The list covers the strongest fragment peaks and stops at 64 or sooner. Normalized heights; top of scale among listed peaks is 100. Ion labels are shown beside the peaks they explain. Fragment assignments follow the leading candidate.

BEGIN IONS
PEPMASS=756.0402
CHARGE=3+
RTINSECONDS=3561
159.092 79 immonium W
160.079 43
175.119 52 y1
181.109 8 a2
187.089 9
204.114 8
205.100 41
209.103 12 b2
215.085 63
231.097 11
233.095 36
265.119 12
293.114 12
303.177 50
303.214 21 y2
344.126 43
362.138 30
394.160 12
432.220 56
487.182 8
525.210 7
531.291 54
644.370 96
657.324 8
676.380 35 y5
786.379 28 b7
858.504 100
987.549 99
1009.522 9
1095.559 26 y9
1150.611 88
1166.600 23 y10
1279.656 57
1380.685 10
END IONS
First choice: HALTYAEWQASGFQPFEKR
Assignment confidence: probable, 90%
Alternatives: none
Modifications: none
Elemental formula: C105H148N28O29
Monoisotopic mass: 2265.0967 Da
Bonds covered: 7 of 18
Residues whose order the peaks leave open: H1-A2, L3-E7, W8-Q9, S11-Q14, P15-E17

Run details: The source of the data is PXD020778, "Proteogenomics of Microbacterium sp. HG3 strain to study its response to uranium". Sample from Microbacterium sp. Sample conditions: strain: HG3. Protein digestion was performed with trypsin. Run on Q Exactive HF.